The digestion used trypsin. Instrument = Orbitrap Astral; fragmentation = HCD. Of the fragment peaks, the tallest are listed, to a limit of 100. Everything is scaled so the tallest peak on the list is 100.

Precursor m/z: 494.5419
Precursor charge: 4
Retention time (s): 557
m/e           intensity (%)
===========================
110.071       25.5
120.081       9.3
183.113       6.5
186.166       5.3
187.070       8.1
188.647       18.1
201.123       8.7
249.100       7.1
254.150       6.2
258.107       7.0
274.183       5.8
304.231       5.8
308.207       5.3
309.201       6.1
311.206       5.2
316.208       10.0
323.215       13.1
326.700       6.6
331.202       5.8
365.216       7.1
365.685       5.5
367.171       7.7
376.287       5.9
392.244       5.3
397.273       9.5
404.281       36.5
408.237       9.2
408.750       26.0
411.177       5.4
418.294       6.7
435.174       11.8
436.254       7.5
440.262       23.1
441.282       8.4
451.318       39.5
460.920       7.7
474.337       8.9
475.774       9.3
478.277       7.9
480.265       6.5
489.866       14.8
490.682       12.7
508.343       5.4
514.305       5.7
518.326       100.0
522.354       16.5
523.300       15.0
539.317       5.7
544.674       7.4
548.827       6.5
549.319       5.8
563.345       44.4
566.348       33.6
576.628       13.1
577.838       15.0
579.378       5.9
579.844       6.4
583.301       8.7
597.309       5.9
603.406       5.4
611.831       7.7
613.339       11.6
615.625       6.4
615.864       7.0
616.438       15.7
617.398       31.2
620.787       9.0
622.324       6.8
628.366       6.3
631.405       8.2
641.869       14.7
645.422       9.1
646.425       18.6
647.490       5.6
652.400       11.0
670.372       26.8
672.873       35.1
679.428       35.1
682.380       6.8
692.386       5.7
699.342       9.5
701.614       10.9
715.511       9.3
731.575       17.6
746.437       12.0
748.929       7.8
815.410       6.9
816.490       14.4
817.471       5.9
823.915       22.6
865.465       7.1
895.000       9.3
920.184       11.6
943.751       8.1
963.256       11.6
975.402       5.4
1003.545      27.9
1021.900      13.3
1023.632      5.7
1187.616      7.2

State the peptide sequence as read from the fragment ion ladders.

The neutral mass calculated from the precursor m/z 494.5419 and charge 4+ is 1974.138 Da.

y series, read from the C-terminus, starting from water plus a proton (19.018):
y1 451.318: +432.300 = K(+304.21)
y2 566.348: +115.030 = D
y3 679.428: +113.080 = L/I
y4 816.490: +137.062 = H
Delta mass, final y ion to intact peptide (MH+): 1158.66 = a gap (residues unknown)

Reading the b ions from the N-terminus, with a proton (1.007) as the start:
b1 404.281: +403.274 = V with the terminal +304.21
b2 518.326: +114.045 = N
b3 631.405: +113.079 = L/I
b4 746.437: +115.032 = D
b5 817.471: +71.034 = A

Given the precursor mass, the b ion at 817.471 and the y ion at 816.490 break bonds that are 342.19 apart: a gap that fits R + W (order open)

Result: (tmtpro)-VNLDA{342.19}HLDK(tmtpro), incomplete where a mass is shown. Read L as L or I.

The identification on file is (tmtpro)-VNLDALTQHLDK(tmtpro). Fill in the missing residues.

- LTQ: calculated 342.190, observed 342.19
Total: 1974.140 Da calculated, 1974.138 Da from the precursor.

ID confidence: very strong
Identified fragments: 110.071 -> imm(H), 367.171 -> internal-TQH, 376.287 -> a1, 404.281 -> b1, 408.750 -> y4++, 451.318 -> y1, 514.305 -> y6-H2O++, 518.326 -> b2, 523.300 -> y6++, 549.319 -> y2-NH3, 566.348 -> y2, 579.844 -> y7++, 603.406 -> a3, 631.405 -> b3, 672.873 -> y9++, 679.428 -> y3, 746.437 -> b4, 816.490 -> y4, 817.471 -> b5